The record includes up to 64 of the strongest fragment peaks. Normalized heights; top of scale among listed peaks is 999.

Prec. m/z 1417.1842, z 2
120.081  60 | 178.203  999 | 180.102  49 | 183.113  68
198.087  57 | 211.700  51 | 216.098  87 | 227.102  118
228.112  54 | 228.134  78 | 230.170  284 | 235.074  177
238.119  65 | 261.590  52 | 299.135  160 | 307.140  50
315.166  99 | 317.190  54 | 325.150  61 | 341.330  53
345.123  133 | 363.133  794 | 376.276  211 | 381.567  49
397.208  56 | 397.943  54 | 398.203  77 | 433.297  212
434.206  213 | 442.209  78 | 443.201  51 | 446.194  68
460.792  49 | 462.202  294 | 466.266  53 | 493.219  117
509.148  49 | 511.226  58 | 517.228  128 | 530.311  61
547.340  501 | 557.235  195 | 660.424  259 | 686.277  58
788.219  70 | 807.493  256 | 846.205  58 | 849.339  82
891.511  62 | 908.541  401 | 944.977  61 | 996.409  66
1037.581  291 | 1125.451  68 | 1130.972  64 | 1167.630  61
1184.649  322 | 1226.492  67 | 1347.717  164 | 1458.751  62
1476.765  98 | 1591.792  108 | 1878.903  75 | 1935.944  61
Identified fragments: 120.08: immonium F; 198.09: int SQ-H2O; 216.10: int SQ; 227.10: int PE; 228.13: int QV; 230.17: whole tag; 235.07: b2; 299.14: b3-CH4SO; 315.17: int SQV; 345.12: b3-H2O; 363.13: b3; 376.28: y1; 398.20: b4-CH4SO; 433.30: y2; 434.21: a4; 442.21: int PGTW; 462.20: b4; 530.31: y3-NH3; 547.34: y3; 557.24: int PGTWD; 660.42: y4; 686.28: int PGTWDE; 807.49: y5; 891.51: y6-NH3; 908.54: y6; 1037.58: y7; 1167.63: y8-NH3; 1184.65: y8; 1347.72: y9; 1458.75: y10-H2O; 1476.77: y10; 1591.79: y11; 1878.90: y13; 1935.94: y14
Candidate: M(ox)SQVLPEPGTWDEYFETFINGK(tmt)
Assignment confidence: 99%
Not ruled out: none close
Modifications: oxidation on M1 and a TMT 6/10/11-plex tag on K22 | Chemical formula: C127[13C]4H190N27[15N]O40S | Calculated mass: 2832.3519 Da | Matched intensity: 69% | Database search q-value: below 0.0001 | Protein: Sulfotransferase 1C2 (Sult1c2, Q9D939) | Protein positions: 146-167 | Species: Mus musculus | Measured neutral mass: 2832.354 Da

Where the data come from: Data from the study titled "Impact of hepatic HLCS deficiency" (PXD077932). The sample derives from Mus musculus. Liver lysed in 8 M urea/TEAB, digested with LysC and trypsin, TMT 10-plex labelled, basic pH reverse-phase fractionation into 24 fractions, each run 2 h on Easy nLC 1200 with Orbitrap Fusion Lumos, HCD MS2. Experimental condition: run type: fraction series; material: liver; genotype: Hlcs floxed; time: 24 h fasted; tmt mix: eGFP-injected control and iCre-injected Hlcs liver knockout; fraction: 3. The enzyme used for digestion was trypsin. Recorded with HCD fragmentation (instrument: Orbitrap Fusion Lumos).